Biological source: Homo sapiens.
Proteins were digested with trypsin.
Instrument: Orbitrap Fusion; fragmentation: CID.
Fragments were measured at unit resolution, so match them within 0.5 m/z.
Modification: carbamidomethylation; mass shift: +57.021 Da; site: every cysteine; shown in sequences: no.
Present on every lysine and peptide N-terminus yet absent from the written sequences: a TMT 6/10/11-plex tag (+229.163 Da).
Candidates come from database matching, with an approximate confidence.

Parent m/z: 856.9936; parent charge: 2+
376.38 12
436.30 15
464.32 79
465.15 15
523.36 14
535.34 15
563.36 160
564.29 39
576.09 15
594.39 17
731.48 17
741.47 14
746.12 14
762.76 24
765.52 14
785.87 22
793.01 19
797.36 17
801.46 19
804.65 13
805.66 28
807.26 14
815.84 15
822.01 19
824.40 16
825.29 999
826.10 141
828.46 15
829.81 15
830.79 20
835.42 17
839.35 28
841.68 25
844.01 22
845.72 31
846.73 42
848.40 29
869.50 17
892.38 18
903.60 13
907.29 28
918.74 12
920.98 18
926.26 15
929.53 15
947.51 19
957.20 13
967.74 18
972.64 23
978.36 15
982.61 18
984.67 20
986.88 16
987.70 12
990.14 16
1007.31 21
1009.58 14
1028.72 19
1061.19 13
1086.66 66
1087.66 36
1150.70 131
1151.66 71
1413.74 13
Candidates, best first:
#1 AYVPALQM[Oxidation]AFK | 0.99
Mods: oxidation on M8
Molecular formula: C75[13C]8H131N15[15N]2O19S
Precursor mass error: -0.6 ppm
Cleavages seen: 3 of 10
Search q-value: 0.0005
Observed mass: 1711.973 Da
Interpreted peaks: 464.32 b2 | 465.15 b2 M+1 | 563.36 b3 | 564.29 b3 M+1 | 972.64 b7 | 1150.70 y8 | 1151.66 y8 M+1